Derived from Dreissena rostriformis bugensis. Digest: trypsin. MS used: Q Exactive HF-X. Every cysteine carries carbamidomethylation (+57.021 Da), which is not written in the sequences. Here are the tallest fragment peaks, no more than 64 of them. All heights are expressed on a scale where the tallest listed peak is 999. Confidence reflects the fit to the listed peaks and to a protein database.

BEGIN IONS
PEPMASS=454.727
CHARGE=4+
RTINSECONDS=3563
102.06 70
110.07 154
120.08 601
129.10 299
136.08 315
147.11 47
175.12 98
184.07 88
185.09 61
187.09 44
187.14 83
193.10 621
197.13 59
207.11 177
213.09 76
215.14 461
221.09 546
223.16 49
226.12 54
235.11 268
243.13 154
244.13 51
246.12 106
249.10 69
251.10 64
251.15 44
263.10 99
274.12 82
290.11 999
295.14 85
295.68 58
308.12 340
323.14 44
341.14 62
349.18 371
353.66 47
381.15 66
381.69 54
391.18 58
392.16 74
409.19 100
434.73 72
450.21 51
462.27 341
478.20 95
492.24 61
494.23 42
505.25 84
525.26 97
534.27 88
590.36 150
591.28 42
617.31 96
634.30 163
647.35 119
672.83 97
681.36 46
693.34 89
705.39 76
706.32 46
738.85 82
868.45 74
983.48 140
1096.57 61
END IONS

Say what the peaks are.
{"a2": 215.14, "y3": 349.18, "y4": 462.27, "Y immonium": 136.08, "b2": 243.13, "H immonium": 110.07, "y5": 590.36, "y8": 983.48, "y1": 175.12, "y13(3+)": 525.26, "y11-NH3(2+)": 672.83, "y10(2+)": 617.31, "PDQH internal": 478.20, "y12(2+)": 738.85, "y6": 705.39, "y7": 868.45, "y7(2+)": 434.73, "E immonium": 102.06, "DQH internal": 381.15, "PDQ internal": 341.14, "y9": 1096.57, "y8(2+)": 492.24, "y5(2+)": 295.68, "PDQHID internal": 706.32, "DQHI internal": 494.23}

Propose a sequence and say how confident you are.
{"LEPDQHIDYDKISSR": 0.99}

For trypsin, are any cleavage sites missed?
The enzyme failed to cut after K11, giving a count of 1.